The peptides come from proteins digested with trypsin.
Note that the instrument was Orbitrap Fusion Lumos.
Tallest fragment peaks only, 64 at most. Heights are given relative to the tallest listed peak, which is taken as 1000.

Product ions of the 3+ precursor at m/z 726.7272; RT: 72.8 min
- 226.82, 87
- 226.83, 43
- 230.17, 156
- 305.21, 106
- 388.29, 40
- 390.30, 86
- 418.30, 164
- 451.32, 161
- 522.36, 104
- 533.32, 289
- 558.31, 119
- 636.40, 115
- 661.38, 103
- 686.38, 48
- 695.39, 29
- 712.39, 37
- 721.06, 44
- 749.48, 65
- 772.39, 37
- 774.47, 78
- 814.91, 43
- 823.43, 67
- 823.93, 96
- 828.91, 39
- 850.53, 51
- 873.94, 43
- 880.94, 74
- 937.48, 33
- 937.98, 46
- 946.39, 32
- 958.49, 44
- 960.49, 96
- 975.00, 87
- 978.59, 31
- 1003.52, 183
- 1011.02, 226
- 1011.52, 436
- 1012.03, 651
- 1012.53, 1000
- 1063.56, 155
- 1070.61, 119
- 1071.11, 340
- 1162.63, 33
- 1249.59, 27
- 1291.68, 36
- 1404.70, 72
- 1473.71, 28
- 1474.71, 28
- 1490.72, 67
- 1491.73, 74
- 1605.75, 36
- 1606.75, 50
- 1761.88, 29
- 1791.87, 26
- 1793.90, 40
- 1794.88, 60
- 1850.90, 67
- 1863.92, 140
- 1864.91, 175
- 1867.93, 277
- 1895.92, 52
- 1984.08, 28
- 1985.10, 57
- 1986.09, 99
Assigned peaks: no ion series assigned
Plausible peptides: no confident match